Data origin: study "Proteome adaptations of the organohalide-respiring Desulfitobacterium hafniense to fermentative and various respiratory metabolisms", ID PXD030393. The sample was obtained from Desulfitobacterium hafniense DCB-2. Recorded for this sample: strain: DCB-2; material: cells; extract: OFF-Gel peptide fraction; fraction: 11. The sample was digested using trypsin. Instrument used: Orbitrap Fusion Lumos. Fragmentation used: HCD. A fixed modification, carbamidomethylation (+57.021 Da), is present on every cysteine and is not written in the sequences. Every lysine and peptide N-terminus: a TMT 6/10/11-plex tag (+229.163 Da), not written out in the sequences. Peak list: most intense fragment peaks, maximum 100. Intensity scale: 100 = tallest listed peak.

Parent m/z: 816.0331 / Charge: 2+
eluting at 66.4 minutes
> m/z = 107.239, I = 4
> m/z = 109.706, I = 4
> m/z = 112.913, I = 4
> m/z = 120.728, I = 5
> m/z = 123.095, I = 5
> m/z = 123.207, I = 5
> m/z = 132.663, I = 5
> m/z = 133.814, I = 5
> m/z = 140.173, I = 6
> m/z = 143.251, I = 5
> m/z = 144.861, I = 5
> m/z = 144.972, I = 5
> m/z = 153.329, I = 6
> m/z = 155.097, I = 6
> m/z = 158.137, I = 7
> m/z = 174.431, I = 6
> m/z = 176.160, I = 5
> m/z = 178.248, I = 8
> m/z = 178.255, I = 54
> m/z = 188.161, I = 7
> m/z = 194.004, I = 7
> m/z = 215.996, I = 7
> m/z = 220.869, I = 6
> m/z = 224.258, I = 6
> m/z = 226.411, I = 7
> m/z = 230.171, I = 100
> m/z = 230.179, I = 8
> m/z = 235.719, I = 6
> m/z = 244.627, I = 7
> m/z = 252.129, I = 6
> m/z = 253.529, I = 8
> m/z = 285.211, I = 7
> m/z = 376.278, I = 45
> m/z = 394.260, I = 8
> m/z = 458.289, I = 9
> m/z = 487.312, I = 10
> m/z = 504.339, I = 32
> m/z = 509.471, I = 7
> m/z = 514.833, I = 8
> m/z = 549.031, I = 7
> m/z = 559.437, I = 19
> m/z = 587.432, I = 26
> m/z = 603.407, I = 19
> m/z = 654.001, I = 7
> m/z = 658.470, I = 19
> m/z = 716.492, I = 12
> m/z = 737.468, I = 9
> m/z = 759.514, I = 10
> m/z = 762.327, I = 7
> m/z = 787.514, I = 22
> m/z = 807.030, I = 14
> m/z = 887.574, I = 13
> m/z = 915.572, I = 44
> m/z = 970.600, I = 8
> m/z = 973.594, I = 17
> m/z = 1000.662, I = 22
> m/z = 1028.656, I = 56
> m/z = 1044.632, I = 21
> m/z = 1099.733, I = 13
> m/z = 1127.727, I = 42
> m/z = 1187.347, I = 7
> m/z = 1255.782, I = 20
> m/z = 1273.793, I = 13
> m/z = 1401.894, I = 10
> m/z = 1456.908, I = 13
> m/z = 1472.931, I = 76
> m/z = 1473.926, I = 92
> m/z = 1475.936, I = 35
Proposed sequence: KAEQLVQK
Certainty: very strong
PTMs: only the fixed ones
Molecular formula: C65[13C]12H134N15[15N]3O19
Monoisotopic mass: 1630.0386 Da
Precursor mass error: +8.0 ppm
Bonds covered: 7 of 7
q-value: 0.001
From protein: DNA topoisomerase 3 (topB, B8FZ29)
Organism: Desulfitobacterium hafniense
Precursor neutral mass: 1630.052 Da
Identified fragments: 376.278 is y1, 504.339 is y2, 603.407 is y3, 716.492 is y4, 973.594 is y6, 1044.632 is y7, 587.432 is b1, 658.470 is b2, 787.514 is b3, 915.572 is b4, 458.289 is b4++, 1028.656 is b5, 514.833 is b5++, 1127.727 is b6, 1255.782 is b7, 487.312 is y2-NH3, 559.437 is a1, 759.514 is a3, 887.574 is a4, 1000.662 is a5, 1099.733 is a6, 807.030 is p-H2O++, 230.171 is tag ion